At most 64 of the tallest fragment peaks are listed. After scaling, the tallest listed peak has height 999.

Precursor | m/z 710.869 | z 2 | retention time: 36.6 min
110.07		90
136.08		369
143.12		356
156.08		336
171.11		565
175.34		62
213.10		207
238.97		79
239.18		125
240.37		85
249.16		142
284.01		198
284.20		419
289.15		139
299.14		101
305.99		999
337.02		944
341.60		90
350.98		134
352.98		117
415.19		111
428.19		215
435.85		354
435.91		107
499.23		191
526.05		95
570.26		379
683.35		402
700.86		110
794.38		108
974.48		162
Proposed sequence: AVLYYQLAASQGH (99%)
Molecular formula: C65H97N17O19
Species: Homo sapiens
Neutral mass: 1419.723 Da
Annotation:
110.07		90 "Imm-H"
136.08		369 "Imm-Y"
143.12		356 "a2"
156.08		336 "y1"
171.11		565 "b2"
175.34		62 "unknown"
213.10		207 "y2"
238.97		79 "unknown"
239.18		125 "unknown"
240.37		85 "unknown"
249.16		142 "unknown"
284.01		198 "unknown"
284.20		419 "b3"
289.15		139 "unknown"
299.14		101 "unknown"
305.99		999 "unknown"
337.02		944 "unknown"
341.60		90 "unknown"
350.98		134 "unknown"
352.98		117 "unknown"
415.19		111 "unknown"
428.19		215 "y4"
435.85		354 "unknown"
435.91		107 "unknown"
499.23		191 "y5"
526.05		95 "unknown"
570.26		379 "y6"
683.35		402 "y7"
700.86		110 "unknown"
794.38		108 "y8-NH3"
974.48		162 "y9"

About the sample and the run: Source species: Homo sapiens. Fragmentation type: HCD.